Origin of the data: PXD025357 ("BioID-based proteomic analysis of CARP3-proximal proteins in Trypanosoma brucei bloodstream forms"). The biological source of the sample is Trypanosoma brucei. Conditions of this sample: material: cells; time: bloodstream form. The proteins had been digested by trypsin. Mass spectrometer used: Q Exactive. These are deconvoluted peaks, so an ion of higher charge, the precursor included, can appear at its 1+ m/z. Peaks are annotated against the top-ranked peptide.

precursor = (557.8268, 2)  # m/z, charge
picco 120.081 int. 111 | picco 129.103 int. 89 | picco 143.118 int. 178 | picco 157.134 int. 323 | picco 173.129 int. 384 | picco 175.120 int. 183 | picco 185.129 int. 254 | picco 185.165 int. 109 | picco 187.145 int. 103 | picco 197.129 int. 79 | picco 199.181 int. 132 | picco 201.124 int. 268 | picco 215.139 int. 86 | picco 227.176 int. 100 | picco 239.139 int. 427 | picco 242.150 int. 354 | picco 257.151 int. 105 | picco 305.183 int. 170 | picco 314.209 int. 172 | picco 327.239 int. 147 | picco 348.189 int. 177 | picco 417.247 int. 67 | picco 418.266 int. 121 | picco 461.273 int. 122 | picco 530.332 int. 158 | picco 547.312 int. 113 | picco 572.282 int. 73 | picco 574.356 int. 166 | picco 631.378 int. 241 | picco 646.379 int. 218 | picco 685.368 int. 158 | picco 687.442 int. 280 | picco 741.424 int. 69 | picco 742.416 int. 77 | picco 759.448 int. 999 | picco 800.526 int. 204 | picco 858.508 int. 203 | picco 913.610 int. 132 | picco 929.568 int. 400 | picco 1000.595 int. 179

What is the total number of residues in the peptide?
9 residues long.

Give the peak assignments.
175.120: y1 | 239.139: b2-H2O | 257.151: b2 | 417.247: y3 | 530.332: y4 | 631.378: y5 | 741.424: y6-H2O | 742.416: y6-NH3 | 858.508: y7

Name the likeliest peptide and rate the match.
(+42.01)-TLVQTLLER (prob. 99%)

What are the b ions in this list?
b2.

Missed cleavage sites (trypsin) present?
It has none.

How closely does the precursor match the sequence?
Theoretical m/z = 557.8270, thus error = -0.3 ppm.

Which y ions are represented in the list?
y1, y3, y4, y5 and y7.